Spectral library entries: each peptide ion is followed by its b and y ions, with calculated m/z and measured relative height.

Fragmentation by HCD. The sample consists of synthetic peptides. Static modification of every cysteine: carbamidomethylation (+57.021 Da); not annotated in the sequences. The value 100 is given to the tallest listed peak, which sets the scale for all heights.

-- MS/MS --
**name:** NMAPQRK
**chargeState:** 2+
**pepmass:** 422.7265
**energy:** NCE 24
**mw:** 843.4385
m/z,Intensität,Zuordnung
147.113,6,y1
246.091,58,b2
264.666,6,y4(2+)
300.185,19,y5(2+)
303.214,1,y2
317.128,29,b3
365.705,13,y6(2+)
431.272,2,y3
528.325,100,y4
599.362,81,y5
698.340,1,b6
730.403,3,y6

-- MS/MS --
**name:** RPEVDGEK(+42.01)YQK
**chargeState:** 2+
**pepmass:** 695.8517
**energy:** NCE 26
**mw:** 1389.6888
m/z,Intensität,Zuordnung
147.113,32,y1
254.161,20,b2
275.171,31,y2
383.204,12,b3
438.235,28,y3
477.238,40,b8(2+)
482.272,5,b4
558.770,15,b9(2+)
597.299,82,b5
608.340,22,y4
617.801,3,y10(2+)
622.799,19,b10(2+)
783.363,42,b7
794.404,69,y6
909.431,4,y7
953.469,87,b8
1008.500,6,y8
1116.532,100,b9
1137.542,13,y9
1234.595,23,y10
1244.591,69,b10

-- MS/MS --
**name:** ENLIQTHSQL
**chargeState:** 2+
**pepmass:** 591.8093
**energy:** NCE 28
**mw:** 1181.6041
m/z,Intensität,Zuordnung
132.102,15,y1
244.093,76,b2
260.160,6,y2
347.193,5,y3
357.177,55,b3
413.725,4,y7(2+)
462.233,4,b8(2+)
470.261,7,b4
484.251,27,y4
526.262,8,b9(2+)
585.299,47,y5
713.358,100,y6
826.442,86,y7
836.426,5,b7
923.458,4,b8
939.526,33,y8

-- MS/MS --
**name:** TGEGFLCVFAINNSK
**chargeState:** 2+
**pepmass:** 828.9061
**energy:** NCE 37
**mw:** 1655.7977
m/z,Intensität,Zuordnung
147.113,18,y1
159.076,45,b2
234.145,41,y2
288.119,18,b3
345.140,25,b4
348.188,40,y3
462.231,100,y4
492.209,14,b5
575.315,47,y5
605.293,6,b6
646.352,46,y6
765.324,1,b7
793.420,55,y7
864.392,1,b8
892.489,24,y8
1052.519,31,y9
1165.603,14,y10
1312.672,1,y11
1369.693,2,y12

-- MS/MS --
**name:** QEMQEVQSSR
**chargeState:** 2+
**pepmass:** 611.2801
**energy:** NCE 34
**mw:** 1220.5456
m/z,Intensität,Zuordnung
175.119,23,y1
258.108,36,b2
262.151,21,y2
349.183,78,y3
389.149,9,b3
417.209,1,y7(2+)
477.242,100,y4
576.310,99,y5
705.353,79,y6
833.411,61,y7
964.452,49,y8
1093.494,7,y9

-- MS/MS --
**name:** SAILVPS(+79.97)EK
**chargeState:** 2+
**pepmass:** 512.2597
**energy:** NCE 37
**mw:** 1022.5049
m/z,Intensität,Zuordnung
147.113,56,y1
159.076,63,b2
272.160,100,b3
276.155,39,y2
385.245,18,b4
443.154,9,y3
540.207,31,y4
639.275,29,y5
752.359,16,y6